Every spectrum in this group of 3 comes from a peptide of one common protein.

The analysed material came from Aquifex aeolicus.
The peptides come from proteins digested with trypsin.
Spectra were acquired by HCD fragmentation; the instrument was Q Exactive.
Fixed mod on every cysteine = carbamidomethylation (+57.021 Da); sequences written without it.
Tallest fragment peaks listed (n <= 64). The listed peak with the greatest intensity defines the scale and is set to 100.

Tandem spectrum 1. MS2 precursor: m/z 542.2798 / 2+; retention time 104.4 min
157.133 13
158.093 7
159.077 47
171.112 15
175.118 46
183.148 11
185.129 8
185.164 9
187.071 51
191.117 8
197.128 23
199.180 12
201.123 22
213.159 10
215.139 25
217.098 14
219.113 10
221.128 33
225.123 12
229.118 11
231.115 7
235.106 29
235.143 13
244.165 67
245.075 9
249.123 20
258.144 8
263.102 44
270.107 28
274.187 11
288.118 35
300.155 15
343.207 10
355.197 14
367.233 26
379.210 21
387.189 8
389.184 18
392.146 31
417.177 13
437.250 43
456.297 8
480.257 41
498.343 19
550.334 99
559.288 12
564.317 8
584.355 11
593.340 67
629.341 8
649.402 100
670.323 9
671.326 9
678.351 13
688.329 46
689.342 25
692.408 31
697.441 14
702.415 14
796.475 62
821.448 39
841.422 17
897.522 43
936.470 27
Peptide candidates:
1) FDEVITGFR (firm)
Annotated peaks:
157.133 13 unknown
158.093 7 y1-NH3
159.077 47 unknown
171.112 15 unknown
175.118 46 y1
183.148 11 unknown
185.129 8 unknown
185.164 9 unknown
187.071 51 unknown
191.117 8 unknown
197.128 23 unknown
199.180 12 unknown
201.123 22 unknown
213.159 10 unknown
215.139 25 unknown
217.098 14 unknown
219.113 10 unknown
221.128 33 unknown
225.123 12 unknown
229.118 11 unknown
231.115 7 unknown
235.106 29 a2
235.143 13 unknown
244.165 67 unknown
245.075 9 unknown
249.123 20 unknown
258.144 8 unknown
263.102 44 b2
270.107 28 unknown
274.187 11 unknown
288.118 35 unknown
300.155 15 unknown
343.207 10 unknown
355.197 14 unknown
367.233 26 unknown
379.210 21 y3
387.189 8 unknown
389.184 18 unknown
392.146 31 b3
417.177 13 unknown
437.250 43 unknown
456.297 8 unknown
480.257 41 y4
498.343 19 unknown
550.334 99 unknown
559.288 12 unknown
564.317 8 unknown
584.355 11 unknown
593.340 67 y5
629.341 8 unknown
649.402 100 unknown
670.323 9 unknown
671.326 9 unknown
678.351 13 unknown
688.329 46 unknown
689.342 25 unknown
692.408 31 y6
697.441 14 unknown
702.415 14 unknown
796.475 62 unknown
821.448 39 y7
841.422 17 unknown
897.522 43 unknown
936.470 27 y8

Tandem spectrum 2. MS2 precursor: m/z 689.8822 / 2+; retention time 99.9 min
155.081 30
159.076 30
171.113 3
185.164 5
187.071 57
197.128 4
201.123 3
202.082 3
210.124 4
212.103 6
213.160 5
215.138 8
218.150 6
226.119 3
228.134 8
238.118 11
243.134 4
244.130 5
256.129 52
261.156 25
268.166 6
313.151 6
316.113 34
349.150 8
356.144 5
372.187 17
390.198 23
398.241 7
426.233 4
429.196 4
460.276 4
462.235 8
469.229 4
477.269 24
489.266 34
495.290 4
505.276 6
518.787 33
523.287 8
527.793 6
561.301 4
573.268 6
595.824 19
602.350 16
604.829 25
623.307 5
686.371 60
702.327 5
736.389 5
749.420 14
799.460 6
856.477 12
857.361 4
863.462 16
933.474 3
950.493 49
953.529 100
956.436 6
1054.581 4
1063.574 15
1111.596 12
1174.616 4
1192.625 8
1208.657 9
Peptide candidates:
1) GIPGTPGIPEEIAK (firm)
Annotated peaks:
155.081 30 unknown
159.076 30 unknown
171.113 3 b2
185.164 5 unknown
187.071 57 unknown
197.128 4 unknown
201.123 3 y2-NH3
202.082 3 unknown
210.124 4 unknown
212.103 6 unknown
213.160 5 unknown
215.138 8 unknown
218.150 6 y2
226.119 3 unknown
228.134 8 unknown
238.118 11 int. PGT-H2O
243.134 4 unknown
244.130 5 unknown
256.129 52 int. PGT
261.156 25 unknown
268.166 6 b3
313.151 6 int. GTPG
316.113 34 unknown
349.150 8 unknown
356.144 5 int. PEE
372.187 17 unknown
390.198 23 unknown
398.241 7 a5
426.233 4 b5
429.196 4 unknown
460.276 4 y4
462.235 8 unknown
469.229 4 int. IPEE
477.269 24 y9(2+)
489.266 34 unknown
495.290 4 a6
505.276 6 b6-H2O
518.787 33 y10-H2O(2+)
523.287 8 b6
527.793 6 y10(2+)
561.301 4 unknown
573.268 6 unknown
595.824 19 y12-H2O(2+)
602.350 16 unknown
604.829 25 y12(2+)
623.307 5 int. PGIPEE
686.371 60 y6
702.327 5 unknown
736.389 5 unknown
749.420 14 unknown
799.460 6 y7
856.477 12 y8
857.361 4 unknown
863.462 16 unknown
933.474 3 unknown
950.493 49 unknown
953.529 100 y9
956.436 6 unknown
1054.581 4 y10
1063.574 15 unknown
1111.596 12 y11
1174.616 4 unknown
1192.625 8 unknown
1208.657 9 y12

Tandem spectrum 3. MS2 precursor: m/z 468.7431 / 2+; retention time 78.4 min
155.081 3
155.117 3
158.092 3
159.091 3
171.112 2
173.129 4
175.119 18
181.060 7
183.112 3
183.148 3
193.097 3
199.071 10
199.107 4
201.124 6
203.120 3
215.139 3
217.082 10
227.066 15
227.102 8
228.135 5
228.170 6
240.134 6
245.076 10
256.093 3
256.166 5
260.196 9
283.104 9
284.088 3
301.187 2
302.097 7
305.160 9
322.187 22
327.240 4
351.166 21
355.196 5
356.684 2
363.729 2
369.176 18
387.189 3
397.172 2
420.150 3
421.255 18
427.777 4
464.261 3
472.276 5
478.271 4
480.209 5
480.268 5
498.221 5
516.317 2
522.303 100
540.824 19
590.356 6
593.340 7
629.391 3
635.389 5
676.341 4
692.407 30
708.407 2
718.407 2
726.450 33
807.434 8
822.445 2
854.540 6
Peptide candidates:
1) DEVITGFR (good)
Annotated peaks:
155.081 3 unknown
155.117 3 unknown
158.092 3 y1-NH3
159.091 3 unknown
171.112 2 unknown
173.129 4 unknown
175.119 18 y1
181.060 7 unknown
183.112 3 unknown
183.148 3 unknown
193.097 3 unknown
199.071 10 unknown
199.107 4 unknown
201.124 6 unknown
203.120 3 unknown
215.139 3 unknown
217.082 10 a2
227.066 15 b2-H2O
227.102 8 unknown
228.135 5 unknown
228.170 6 unknown
240.134 6 unknown
245.076 10 b2
256.093 3 unknown
256.166 5 unknown
260.196 9 unknown
283.104 9 unknown
284.088 3 unknown
301.187 2 unknown
302.097 7 unknown
305.160 9 y2-NH3
322.187 22 y2
327.240 4 unknown
351.166 21 unknown
355.196 5 unknown
356.684 2 unknown
363.729 2 unknown
369.176 18 unknown
387.189 3 unknown
397.172 2 unknown
420.150 3 unknown
421.255 18 unknown
427.777 4 unknown
464.261 3 unknown
472.276 5 unknown
478.271 4 unknown
480.209 5 unknown
480.268 5 unknown
498.221 5 unknown
516.317 2 unknown
522.303 100 unknown
540.824 19 unknown
590.356 6 unknown
593.340 7 y5
629.391 3 unknown
635.389 5 unknown
676.341 4 unknown
692.407 30 y6
708.407 2 unknown
718.407 2 unknown
726.450 33 unknown
807.434 8 unknown
822.445 2 unknown
854.540 6 unknown

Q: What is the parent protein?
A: Glutamate-1-semialdehyde 2,1-aminomutase (hemL, O66998).

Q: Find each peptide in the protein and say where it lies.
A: GIPGTPGIPEEIAK (160-173), FDEVITGFR (235-243), DEVITGFR (236-243).

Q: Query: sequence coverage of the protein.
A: Residue count: 23 covered of 424 total (5%).